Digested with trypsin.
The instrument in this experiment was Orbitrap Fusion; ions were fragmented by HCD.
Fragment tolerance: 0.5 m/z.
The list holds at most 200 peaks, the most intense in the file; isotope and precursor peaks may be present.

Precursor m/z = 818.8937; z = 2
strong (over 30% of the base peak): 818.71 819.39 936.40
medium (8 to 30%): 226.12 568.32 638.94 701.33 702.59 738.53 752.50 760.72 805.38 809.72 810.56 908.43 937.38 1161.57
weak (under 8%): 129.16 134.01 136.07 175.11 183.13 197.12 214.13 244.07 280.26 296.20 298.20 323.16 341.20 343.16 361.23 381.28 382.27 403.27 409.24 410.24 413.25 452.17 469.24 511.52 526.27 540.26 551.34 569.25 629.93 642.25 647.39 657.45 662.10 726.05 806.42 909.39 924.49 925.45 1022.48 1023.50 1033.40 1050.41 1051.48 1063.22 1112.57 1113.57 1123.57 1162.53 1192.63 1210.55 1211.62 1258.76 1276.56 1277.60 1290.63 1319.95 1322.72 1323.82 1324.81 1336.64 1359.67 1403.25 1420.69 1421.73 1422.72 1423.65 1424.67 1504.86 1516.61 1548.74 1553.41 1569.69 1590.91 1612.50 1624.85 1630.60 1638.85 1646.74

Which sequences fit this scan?
1. GRPVTMYMPKDQVD (prob. 0.99)

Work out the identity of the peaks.
b8+ (936.40), b8+ M+1 (937.38), y6+ (701.33), a8+ (908.43), b13++ (752.50), b7+ (805.38), prec-H2O++ (809.72), b11++ (638.94), b10+ (1161.57), b11-H2O++ (629.93), b11+ (1276.56), b2+ (214.13), b2-NH3+ (197.12), b7+ M+1 (806.42), y3-H2O+ (343.16), b6+ (642.25), b10+ M+1 (1162.53), b4+ (410.24), b11+ M+1 (1277.60), y12+ (1423.65), y10-NH3+ (1210.55), b7++ (403.27), y3+ (361.23), y1+ (134.01), imm Y (136.07), b9+ (1033.40), y12+ M+1 (1424.67), y10-NH3+ M+1 (1211.62)